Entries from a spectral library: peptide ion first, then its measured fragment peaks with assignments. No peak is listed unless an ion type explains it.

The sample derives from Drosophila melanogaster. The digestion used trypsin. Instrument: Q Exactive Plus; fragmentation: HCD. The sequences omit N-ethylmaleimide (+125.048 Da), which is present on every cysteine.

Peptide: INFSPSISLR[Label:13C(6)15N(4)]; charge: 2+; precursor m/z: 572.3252
86.097 100 immonium L/I
87.056 3 immonium N
120.081 25 immonium F
183.113 9 internal-SI-H2O
185.128 7 y1
200.140 13 a2
201.124 6 internal-SI
211.108 9 b2-NH3
228.135 49 b2
234.124 5 internal-NF-CO
235.108 3 internal-FS
262.118 5 internal-NF
341.710 10 y6++
375.203 8 b3
445.208 4 b4-NH3
682.413 54 y6
769.445 30 y7
916.513 38 y8
1030.555 10 y9
Probability correct: 0.99

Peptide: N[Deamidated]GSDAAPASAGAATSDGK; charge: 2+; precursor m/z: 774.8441
173.056 2 b2
204.134 2 y2
260.088 4 b3
274.104 3 internal-SDA
331.125 2 internal-GSDA
345.141 3 internal-SDAA
357.104 14 b4-H2O
375.115 10 b4
406.192 2 y4
428.142 11 b5-H2O
446.152 11 b5
489.195 7 a6
499.179 15 b6-H2O
507.241 4 y5
516.752 6 y12++
517.190 19 b6
578.279 3 y6
706.338 6 y8
777.374 5 y9
864.406 7 y10
935.442 4 y11
1014.484 4 y12-H2O
1032.496 100 y12
1103.533 15 y13
1174.571 4 y14
Probability correct: 0.99

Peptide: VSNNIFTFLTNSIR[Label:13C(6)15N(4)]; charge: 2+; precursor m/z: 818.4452
120.083 8 immonium F
185.130 9 y1
187.110 4 b2
201.126 5 internal-SI
202.085 5 internal-SN
229.096 12 internal-NN
316.126 9 internal-SNN
342.180 6 internal-NNI
385.244 5 y3
387.200 5 a4
398.167 9 b4-NH3
415.194 22 b4
429.210 12 internal-SNNI
499.287 8 y4
500.283 14 a5
511.252 11 b5-NH3
528.278 20 b5
600.335 19 y5
713.419 19 y6
860.487 24 y7
961.536 41 y8
1090.595 6 y9-H2O
1108.603 100 y9
1221.689 11 y10
1335.732 6 y11
Probability correct: 0.99